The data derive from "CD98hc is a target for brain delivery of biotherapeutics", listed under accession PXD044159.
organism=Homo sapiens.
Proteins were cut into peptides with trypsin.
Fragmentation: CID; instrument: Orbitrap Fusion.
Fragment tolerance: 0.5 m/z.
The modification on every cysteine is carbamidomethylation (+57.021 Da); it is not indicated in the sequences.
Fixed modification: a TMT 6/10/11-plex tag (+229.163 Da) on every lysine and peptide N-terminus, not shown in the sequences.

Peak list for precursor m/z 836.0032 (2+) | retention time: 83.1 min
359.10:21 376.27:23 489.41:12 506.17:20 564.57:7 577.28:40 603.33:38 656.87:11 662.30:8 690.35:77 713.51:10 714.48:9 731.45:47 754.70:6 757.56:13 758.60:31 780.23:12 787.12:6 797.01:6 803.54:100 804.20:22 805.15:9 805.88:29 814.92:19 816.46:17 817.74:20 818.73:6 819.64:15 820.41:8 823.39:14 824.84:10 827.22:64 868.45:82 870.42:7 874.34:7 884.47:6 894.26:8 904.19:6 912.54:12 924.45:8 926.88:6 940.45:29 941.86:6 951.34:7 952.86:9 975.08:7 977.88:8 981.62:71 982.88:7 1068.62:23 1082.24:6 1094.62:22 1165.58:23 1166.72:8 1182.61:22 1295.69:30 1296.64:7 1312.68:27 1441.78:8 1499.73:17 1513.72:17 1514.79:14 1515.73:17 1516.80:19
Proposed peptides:
- EFAILHQNLK, probability 99%
PTMs: only the fixed ones; Molecular formula: C72[13C]8H129N17[15N]2O19; Calculated mass: 1669.9921 Da; Error: -0.2 ppm; Share of listed intensity explained: 63%; Backbone bonds with an ion: 9 of 9; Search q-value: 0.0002; Neutral mass: 1669.992 Da; Stretches of unproven order: none
Peak labels:
| m/z | ion |
|---|---|
| 376.27 | y1 |
| 489.41 | y2 |
| 603.33 | y3 |
| 731.45 | y4 |
| 868.45 | y5 |
| 981.62 | y6 |
| 1094.62 | y7 |
| 1312.68 | y9 |
| 656.87 | y9^2 |
| 359.10 | b1 |
| 506.17 | b2 |
| 577.28 | b3 |
| 690.35 | b4 |
| 803.54 | b5 |
| 940.45 | b6 |
| 1068.62 | b7 |
| 1182.61 | b8 |
| 1295.69 | b9 |
| 662.30 | a4 |
| 912.54 | a6 |
| 1165.58 | y8 or b8-NH3 |
| 827.22 | prec-H2O^2 |
| 1296.64 | b9 isotope |